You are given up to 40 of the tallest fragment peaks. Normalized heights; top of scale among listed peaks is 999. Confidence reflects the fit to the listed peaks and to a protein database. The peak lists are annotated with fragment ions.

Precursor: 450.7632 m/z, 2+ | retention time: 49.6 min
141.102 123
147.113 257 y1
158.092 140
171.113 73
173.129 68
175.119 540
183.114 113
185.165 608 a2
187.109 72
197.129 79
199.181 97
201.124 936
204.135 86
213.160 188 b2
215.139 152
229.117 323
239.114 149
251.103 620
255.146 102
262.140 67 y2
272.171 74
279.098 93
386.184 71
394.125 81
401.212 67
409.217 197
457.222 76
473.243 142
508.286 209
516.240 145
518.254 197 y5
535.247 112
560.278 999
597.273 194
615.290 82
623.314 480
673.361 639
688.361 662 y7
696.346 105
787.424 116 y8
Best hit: IVGLGAQDK
Confidence: 99%
Modified residues: none | Molecular formula: C39H69N11O13 | Calculated mass: 899.5076 Da | Bonds covered: 5 of 8 | Residues the ladder does not order: G3-L4, G5-Q7

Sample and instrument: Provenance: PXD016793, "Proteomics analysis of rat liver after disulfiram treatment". organism=Rattus norvegicus. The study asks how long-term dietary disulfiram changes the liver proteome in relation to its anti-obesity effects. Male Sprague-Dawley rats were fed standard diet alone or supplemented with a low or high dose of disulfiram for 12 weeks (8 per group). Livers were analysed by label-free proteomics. The sample: strain: Sprague-Dawley; material: liver; treatment: disulfiram; dose: 100 mg/kg body weight; medium: standard diet; time: 12 weeks. Digestion: trypsin. Which instrument and fragmentation? Q Exactive and HCD.